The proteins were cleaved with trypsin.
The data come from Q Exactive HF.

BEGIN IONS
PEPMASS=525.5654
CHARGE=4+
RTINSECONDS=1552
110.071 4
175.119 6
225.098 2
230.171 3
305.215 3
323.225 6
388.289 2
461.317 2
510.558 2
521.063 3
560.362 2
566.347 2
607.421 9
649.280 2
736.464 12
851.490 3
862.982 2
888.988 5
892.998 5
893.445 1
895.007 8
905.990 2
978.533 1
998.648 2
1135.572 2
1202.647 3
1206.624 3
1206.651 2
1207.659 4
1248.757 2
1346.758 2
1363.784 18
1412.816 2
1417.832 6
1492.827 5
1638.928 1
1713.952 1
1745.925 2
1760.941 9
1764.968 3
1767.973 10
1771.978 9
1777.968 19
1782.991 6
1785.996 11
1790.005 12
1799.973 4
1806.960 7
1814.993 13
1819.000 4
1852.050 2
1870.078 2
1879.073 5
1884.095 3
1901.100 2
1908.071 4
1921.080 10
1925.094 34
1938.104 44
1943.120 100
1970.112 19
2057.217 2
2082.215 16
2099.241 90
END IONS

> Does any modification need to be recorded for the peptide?
Yes, the peptide carries a TMTpro tag on the N-terminus, a TMTpro tag on K2 and a TMTpro tag on K8.

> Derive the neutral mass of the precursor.
With 1.00728 as the proton mass, (m/z − 1.00728) × 4 = 2098.232 Da.

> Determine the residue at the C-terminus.
Arginine (R)

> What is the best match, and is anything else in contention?
(tmtpro)-RK(tmtpro)PEEDEK(tmtpro)R
Assignment confidence: 0.99

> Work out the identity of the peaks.
175.119 y1
607.421 y2
736.464 y3
851.490 y4
1206.624 y7
1638.928 y8
461.317 b1
560.362 b4^2
1248.757 b5
1363.784 b6
1492.827 b7
1346.758 b6-NH3
521.063 precursor-H2O^4
2099.241 precursor
305.215 tag ion

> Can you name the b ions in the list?
b1, b4, b5, b6 and b7.